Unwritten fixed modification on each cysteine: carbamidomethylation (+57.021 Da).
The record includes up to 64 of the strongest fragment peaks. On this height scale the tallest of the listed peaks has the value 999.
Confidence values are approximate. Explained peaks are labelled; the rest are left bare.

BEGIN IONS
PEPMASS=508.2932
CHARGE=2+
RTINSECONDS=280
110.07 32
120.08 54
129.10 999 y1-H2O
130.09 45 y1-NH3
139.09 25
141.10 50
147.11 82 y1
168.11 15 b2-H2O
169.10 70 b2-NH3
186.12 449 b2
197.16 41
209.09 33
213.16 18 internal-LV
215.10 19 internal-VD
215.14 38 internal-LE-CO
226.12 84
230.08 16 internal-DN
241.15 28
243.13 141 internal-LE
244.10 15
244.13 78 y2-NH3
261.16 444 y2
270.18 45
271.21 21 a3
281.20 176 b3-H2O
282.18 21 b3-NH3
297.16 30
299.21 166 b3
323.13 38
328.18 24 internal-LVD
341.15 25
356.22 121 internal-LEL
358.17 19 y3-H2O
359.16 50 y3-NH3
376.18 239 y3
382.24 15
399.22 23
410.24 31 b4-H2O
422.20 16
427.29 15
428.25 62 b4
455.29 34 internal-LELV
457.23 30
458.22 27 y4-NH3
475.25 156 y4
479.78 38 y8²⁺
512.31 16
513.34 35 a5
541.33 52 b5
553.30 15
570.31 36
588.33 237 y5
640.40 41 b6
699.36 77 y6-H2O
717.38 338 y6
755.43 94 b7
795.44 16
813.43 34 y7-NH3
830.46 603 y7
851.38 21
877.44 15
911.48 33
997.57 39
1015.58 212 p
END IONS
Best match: GKLELVDNK (99%)
Calculated mass: 1014.5710 Da; Error: +0.9 ppm; Explained intensity: 87%; Bonds covered: 8 of 8; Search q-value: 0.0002; Neutral mass: 1014.572 Da; Order taken from the database: none

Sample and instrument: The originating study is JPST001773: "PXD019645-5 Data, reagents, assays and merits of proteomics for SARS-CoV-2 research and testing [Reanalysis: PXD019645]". Digestion of the proteins employed trypsin. Instrument | Orbitrap Fusion Lumos.